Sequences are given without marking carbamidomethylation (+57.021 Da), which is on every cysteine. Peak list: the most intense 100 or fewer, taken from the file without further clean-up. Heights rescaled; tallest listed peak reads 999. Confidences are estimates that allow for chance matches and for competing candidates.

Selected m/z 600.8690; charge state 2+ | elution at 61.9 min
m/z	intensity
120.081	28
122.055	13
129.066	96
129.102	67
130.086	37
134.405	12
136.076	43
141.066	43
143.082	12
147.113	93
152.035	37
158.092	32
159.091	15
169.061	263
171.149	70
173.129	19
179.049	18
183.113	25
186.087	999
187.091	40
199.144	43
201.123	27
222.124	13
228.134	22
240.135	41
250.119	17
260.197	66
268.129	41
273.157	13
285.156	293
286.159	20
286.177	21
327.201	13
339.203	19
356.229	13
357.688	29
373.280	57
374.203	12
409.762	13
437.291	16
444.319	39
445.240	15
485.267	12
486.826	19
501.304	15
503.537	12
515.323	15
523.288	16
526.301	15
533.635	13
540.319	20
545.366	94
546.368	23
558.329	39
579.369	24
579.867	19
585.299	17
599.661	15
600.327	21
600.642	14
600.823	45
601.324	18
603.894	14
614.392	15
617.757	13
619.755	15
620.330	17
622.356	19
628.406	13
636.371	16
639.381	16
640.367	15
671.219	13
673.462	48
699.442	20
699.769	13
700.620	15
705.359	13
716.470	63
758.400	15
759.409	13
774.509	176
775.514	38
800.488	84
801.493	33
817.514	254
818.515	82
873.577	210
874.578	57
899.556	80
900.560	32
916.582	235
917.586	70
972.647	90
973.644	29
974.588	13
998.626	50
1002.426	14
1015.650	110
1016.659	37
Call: GQVVTK(+43.01)TALLK, 0.90
Modified residues: carbamylation on K6; Chemical formula: C53H97N15O16; Monoisotopic mass: 1199.7238 Da; Intensity explained: 68%; Neutral mass: 1199.723 Da
Fragment assignments:
| m/z | ion |
|---|---|
| 129.102 | y1-H2O |
| 130.086 | y1-NH3 |
| 147.113 | y1 |
| 158.092 | a2 |
| 169.061 | b2-NH3 |
| 171.149 | internal VV-CO |
| 173.129 | internal VT-CO |
| 183.113 | internal VT-H2O |
| 186.087 | b2 |
| 187.091 | b2 13C |
| 199.144 | internal VV |
| 201.123 | internal VT |
| 228.134 | internal QV |
| 260.197 | y2 |
| 268.129 | b3-NH3 |
| 273.157 | internal TK(+43.01) |
| 285.156 | b3 |
| 286.159 | b3 13C |
| 286.177 | internal TAL |
| 327.201 | internal QVV |
| 373.280 | y3 |
| 374.203 | internal TK(+43.01)T |
| 444.319 | y4 |
| 445.240 | internal TK(+43.01)TA |
| 485.267 | b5 |
| 545.366 | y5 |
| 546.368 | y5 13C |
| 699.442 | y6-NH3 |
| 716.470 | y6 |
| 800.488 | y7-NH3 |
| 801.493 | y7-NH3 13C |
| 817.514 | y7 |
| 818.515 | y7 13C |
| 899.556 | y8-NH3 |
| 900.560 | y8-NH3 13C |
| 916.582 | y8 |
| 917.586 | y8 13C |
| 998.626 | y9-NH3 |
| 1015.650 | y9 |
| 1016.659 | y9 13C |

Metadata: enzyme=trypsin. MS/MS on Orbitrap Exploris 480, fragmentation by HCD.